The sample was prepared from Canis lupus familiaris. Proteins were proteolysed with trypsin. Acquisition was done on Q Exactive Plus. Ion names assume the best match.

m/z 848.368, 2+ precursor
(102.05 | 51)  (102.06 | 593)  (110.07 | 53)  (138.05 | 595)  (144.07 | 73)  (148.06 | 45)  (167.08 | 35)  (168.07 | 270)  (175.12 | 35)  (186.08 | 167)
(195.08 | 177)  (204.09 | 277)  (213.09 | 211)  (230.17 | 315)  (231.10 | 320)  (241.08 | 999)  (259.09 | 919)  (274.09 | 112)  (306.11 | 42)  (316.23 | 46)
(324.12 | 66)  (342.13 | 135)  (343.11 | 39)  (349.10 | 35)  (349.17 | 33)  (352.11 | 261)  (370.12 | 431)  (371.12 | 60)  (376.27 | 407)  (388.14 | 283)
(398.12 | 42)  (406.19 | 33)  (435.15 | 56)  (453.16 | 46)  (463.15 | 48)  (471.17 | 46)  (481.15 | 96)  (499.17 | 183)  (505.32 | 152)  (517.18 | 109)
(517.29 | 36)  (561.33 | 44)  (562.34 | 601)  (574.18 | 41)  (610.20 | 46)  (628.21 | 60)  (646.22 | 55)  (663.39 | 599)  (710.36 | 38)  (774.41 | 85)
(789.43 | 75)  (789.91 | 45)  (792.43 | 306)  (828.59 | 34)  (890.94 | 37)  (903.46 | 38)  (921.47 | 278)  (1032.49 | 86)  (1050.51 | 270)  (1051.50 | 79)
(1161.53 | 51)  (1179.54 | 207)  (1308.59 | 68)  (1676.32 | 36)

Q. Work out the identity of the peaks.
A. y1 +K(+229.16) at 376.27, y2 +E at 505.32, y3 +G at 562.34, y4 +T at 663.39, y5 +E at 792.43, y6 +E at 921.47, y7 +E at 1050.51, y9 +EE at 1308.59, b2 +EE at 259.09, b3 +E at 388.14, b4 +E at 517.18, b5 +E at 646.22, y6-H2O at 903.46, y8-H2O at 1161.53, b2-H2O at 241.08, b3-H2O at 370.12, b4-H2O at 499.17, b5-H2O at 628.21, a1 at 102.06, a2 at 231.10, whole tag at 230.17

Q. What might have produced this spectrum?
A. {"EEEEEEEETGEK(+229.16)": "firm"}

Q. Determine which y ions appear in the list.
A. y1, y2, y3, y4, y5, y6, y7 and y9.

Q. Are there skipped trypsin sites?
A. None were missed.

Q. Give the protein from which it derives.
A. Chromogranin-A (A0A8C0LS36), residues 533 to 544; number of other genes with the same peptide: 3.